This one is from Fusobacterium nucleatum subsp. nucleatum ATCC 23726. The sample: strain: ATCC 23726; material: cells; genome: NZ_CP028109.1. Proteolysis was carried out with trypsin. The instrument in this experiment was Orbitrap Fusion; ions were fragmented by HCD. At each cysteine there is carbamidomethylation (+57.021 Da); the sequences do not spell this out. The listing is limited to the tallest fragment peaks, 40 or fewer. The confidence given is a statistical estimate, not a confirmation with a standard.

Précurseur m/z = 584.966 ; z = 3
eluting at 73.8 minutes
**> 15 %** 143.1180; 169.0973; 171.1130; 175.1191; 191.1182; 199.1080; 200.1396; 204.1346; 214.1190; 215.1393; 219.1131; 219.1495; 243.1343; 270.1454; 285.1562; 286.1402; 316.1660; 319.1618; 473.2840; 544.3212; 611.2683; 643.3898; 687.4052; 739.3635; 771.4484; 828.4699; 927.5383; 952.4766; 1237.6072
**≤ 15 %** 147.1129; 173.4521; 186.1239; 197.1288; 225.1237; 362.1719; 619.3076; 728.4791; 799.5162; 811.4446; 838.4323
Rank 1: TPAFVDAVNVKYEN[+0.9840]GK [99%]
PTMs: deamidation on N14
Monoisotopic mass: 1751.8730 Da
Explained intensity: 37%
Bond coverage: 10 of 15
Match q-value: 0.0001
Order not fixed by the main ion series: T1-P2, F4-V5, D6-V8, Y12-E13
Peak assignments: 147.1129 (y1) | 171.1130 (a2) | 186.1239 (y2-H2O) | 199.1080 (b2) | 204.1346 (y2) | 270.1454 (b3) | 285.1562 (int AVN) | 286.1402 (int VDA) | 316.1660 (int PAF) | 319.1618 (y3) | 362.1719 (int FVD) | 611.2683 (y5) | 619.3076 (y11++) | 739.3635 (y6) | 838.4323 (y7) | 952.4766 (y8) | 1237.6072 (y11)